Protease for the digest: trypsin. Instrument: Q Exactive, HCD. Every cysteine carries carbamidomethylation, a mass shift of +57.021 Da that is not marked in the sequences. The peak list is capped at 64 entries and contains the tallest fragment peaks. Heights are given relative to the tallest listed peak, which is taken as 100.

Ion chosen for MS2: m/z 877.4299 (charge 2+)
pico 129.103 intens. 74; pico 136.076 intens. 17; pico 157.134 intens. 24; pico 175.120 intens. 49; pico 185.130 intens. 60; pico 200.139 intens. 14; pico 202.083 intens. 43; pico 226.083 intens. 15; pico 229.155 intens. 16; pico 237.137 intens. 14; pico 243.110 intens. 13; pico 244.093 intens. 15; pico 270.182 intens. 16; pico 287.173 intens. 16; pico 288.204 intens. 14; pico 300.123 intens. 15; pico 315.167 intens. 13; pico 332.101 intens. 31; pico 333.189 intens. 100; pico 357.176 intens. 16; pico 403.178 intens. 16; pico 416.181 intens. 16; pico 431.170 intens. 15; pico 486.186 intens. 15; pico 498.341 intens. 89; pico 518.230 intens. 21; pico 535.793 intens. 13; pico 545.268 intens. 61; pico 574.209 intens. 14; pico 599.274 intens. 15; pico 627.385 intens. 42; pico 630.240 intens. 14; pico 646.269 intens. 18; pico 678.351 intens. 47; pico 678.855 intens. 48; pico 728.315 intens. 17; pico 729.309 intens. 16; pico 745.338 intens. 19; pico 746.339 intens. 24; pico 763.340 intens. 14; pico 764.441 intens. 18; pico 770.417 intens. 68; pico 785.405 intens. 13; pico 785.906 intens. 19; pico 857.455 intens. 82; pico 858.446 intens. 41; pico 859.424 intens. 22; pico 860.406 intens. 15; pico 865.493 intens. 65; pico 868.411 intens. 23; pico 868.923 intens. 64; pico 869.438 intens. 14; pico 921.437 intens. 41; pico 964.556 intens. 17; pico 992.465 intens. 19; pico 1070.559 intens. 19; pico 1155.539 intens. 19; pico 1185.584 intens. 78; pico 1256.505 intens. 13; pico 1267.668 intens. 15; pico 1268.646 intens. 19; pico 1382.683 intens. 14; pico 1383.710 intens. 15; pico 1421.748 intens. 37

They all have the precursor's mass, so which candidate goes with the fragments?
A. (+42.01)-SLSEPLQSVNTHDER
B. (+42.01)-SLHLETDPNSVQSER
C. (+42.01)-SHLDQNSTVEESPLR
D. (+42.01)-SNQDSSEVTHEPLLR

D. The counts of b and y ions that match are 1 for A, 1 for B, 2 for C and 12 for D.

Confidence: secure, 99%
Peaks accounted for:
| m/z | ion |
|---|---|
| 175.120 | y1 |
| 226.083 | b2-H2O |
| 244.093 | b2 |
| 288.204 | y2 |
| 498.341 | y4 |
| 574.209 | b5 |
| 627.385 | y5 |
| 764.441 | y6 |
| 865.493 | y7 |
| 868.411 | prec-H2O++ |
| 868.923 | prec-NH3++ |
| 964.556 | y8 |
| 1256.505 | b11 |
| 1267.668 | y11 |
| 1382.683 | y12 |